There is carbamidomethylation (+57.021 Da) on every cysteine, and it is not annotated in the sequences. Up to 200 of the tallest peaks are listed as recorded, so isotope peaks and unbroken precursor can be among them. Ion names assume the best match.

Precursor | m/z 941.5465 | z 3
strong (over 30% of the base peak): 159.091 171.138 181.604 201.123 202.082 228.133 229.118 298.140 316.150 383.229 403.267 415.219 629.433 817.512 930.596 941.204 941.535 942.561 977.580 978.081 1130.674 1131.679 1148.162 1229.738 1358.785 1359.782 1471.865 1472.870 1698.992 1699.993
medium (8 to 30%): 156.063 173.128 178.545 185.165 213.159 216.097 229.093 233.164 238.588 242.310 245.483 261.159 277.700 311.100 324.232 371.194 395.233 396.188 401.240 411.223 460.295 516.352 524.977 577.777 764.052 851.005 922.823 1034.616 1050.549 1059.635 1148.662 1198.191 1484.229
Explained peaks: IV-CO internal (185.17), a_2 (201.12), IV internal (213.16), NI internal (228.13), NN internal (229.09), b_2 (229.12), b_3-H2O (298.14), b_3 (316.15), y_3 (403.27), b_4-H2O (411.22), DSIV internal (415.22), y_4 (516.35), y_5 (629.43), y_7 (817.51), y_8 (930.60), y_18 2+ (977.58), y_18 2+ iso1 (978.08), y_9 (1059.64), y_10 (1130.67), y_10 iso1 (1131.68), y_21 2+ (1148.16), y_21 2+ iso1 (1148.66), y_11 (1229.74), y_12 (1358.79), y_12 iso1 (1359.78), y_13 (1471.87), y_13 iso1 (1472.87), y_15 (1698.99), y_15 iso1 (1699.99)
Candidate peptides:
1. LDSIVNNIAALNLLEVAELSTLLKQK	almost certain
PTMs: none; Matched intensity: 60%; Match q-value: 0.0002; Protein match: GM03767p (mRpL12, Q9VSR5); Position in protein: 52-77; Organism: Drosophila melanogaster; Observed mass: 2821.618 Da

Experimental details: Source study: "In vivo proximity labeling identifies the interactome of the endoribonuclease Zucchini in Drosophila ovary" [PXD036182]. Organism: Drosophila melanogaster. Experimental condition: material: ovary; genotype: transgenic Zucchini-TurboID; treatment: bait: Zucchini-TurboID; extract: streptavidin-enriched biotinylated peptides. The digestion used trypsin. For these measurements the instrument was Orbitrap Eclipse and fragmentation was done by HCD.